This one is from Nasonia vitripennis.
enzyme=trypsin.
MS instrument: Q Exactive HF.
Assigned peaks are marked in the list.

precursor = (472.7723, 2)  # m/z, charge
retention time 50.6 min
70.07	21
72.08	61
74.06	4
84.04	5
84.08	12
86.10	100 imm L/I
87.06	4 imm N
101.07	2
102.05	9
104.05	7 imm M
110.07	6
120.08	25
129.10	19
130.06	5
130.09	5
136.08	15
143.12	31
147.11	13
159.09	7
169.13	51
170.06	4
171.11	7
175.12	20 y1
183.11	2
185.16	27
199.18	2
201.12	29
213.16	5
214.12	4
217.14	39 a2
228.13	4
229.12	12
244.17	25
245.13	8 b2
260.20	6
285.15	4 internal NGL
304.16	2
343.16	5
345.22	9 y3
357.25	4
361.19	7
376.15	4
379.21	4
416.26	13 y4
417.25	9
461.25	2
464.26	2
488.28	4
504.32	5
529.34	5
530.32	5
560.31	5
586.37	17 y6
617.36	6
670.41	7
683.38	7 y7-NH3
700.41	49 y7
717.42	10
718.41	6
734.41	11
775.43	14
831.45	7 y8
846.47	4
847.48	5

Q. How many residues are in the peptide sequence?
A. Length: 9 residues.

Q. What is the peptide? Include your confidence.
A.
1) LMNGLAGIR - 0.99

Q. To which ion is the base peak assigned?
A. m/z 86.10: imm L/I, the immonium ion of leucine or isoleucine.

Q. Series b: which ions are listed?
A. b2.

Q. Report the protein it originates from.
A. Aminopeptidase (A0A7M7TCR3), residues 822 to 830 (shared; other genes: 1).